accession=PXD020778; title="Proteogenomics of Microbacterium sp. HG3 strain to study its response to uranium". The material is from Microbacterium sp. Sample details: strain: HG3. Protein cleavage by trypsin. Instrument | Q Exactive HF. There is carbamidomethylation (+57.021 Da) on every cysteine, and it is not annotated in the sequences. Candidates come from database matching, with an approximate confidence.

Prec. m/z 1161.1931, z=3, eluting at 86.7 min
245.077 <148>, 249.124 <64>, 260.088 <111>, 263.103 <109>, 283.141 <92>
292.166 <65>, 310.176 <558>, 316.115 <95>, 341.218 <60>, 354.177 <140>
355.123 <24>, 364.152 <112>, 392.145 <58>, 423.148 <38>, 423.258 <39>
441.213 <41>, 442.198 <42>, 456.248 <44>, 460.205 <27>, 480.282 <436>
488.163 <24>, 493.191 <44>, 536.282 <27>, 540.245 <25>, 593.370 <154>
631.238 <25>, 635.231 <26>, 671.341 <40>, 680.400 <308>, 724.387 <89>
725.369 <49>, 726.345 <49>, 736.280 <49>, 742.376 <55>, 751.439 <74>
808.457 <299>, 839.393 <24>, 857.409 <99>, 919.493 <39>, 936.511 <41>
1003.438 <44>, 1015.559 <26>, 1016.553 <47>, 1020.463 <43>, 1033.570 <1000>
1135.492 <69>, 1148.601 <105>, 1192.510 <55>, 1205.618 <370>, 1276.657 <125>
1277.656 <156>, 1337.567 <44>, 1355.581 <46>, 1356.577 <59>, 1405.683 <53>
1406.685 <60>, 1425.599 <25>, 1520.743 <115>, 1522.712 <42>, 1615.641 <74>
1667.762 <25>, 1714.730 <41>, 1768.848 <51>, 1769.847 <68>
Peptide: IINDGGTADYDGYSGDVTFDEAGDPQGASIGIYK (confidence 99%)
PTMs: none
Chemical formula: C151H221N37O58
Bond coverage: 25 of 33
Precursor neutral mass: 3480.557 Da
Order not fixed by the main ion series: I1-N3, G5-T7, S14-V17, Y33-K34
Peak labels:
245.077 → DE internal
249.124 → TF internal
260.088 → SGD internal
263.103 → FD internal
283.141 → PQG internal
292.166 → y2-H2O
310.176 → y2
316.115 → DEA internal
341.218 → b3
354.177 → PQGA internal
364.152 → TFD internal
392.145 → FDE internal
423.258 → y3
441.213 → PQGAS internal
456.248 → b4
480.282 → y4
493.191 → TFDE internal
593.370 → y5
671.341 → b7
680.400 → y6
742.376 → b8
751.439 → y7
808.457 → y8
839.393 → b9-H2O
857.409 → b9
919.493 → y9-NH3
936.511 → y9
1003.438 → b10-NH3
1015.559 → y10-H2O
1016.553 → y10-NH3
1020.463 → b10
1033.570 → y10
1135.492 → b11
1148.601 → y11
1192.510 → b12
1205.618 → y12
1276.657 → y13
1277.656 → y13 13C
1337.567 → b13-H2O
1355.581 → b13
1356.577 → b13 13C
1405.683 → y14
1406.685 → y14 13C
1425.599 → b14-NH3
1520.743 → y15
1667.762 → y16
1768.848 → y17
1769.847 → y17 13C